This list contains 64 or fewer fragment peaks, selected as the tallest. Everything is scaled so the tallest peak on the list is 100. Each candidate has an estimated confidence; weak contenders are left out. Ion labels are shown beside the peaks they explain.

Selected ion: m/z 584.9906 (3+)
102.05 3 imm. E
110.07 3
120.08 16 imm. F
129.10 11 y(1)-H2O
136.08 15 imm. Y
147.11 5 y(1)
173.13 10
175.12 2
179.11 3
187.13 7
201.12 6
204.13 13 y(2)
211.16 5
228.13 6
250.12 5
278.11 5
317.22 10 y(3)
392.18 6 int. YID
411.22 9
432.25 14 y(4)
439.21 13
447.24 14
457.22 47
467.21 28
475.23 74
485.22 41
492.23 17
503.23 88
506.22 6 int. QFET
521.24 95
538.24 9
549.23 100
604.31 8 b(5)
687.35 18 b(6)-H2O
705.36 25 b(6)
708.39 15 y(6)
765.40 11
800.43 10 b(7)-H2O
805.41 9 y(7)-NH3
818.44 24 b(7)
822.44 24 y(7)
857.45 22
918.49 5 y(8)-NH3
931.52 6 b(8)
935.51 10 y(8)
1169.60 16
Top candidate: KAQFETILNYIDIGK [high, 99%]
Elemental formula: C81H129N19O24; Calculated mass: 1751.9458 Da; Error: +2.4 ppm; Intensity explained: 29%; Backbone bonds with an ion: 9 of 14; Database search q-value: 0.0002; Specificity: one end was not made by the enzyme; Residues whose order the peaks leave open: K1-E5, Y10-I11

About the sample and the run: Enzyme: trypsin.